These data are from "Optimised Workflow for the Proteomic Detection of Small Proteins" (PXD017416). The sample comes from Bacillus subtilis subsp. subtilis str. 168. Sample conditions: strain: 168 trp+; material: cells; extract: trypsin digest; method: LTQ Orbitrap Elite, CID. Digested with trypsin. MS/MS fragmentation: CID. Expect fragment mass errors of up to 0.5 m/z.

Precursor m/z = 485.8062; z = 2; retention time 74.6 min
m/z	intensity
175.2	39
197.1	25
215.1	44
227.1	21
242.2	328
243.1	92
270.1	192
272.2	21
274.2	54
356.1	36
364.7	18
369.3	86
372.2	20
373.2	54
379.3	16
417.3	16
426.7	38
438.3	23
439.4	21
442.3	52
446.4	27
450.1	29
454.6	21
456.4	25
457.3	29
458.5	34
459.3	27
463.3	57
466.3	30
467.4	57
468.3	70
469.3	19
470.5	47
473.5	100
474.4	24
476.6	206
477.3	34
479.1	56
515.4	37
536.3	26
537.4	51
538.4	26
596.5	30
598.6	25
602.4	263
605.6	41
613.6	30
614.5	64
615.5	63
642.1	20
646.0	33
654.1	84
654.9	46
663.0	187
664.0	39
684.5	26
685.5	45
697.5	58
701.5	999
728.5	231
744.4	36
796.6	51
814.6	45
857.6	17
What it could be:
- [Carbamidomethyl]-VIVSQLVR | probable, 85%
PTMs: carbamidomethylation on the N-terminus
Chemical formula: C43H79N13O12
Precursor error: +0.8 ppm
Intensity explained: 51%
Cleavages seen: 6 of 7
From protein: DNA-directed RNA polymerase subunit beta (rpoB, P37870)
Position in protein: 133-140
Taxon: Bacillus subtilis
Precursor neutral mass: 969.598 Da
Peak annotations:
175.2	y1
242.2	a2
270.1	b2
274.2	y2
369.3	b3
438.3	b4-18
456.4	b4
476.6	precursor-18^2
515.4	y4
602.4	y5
684.5	y6-17
697.5	b6
701.5	y6
814.6	y7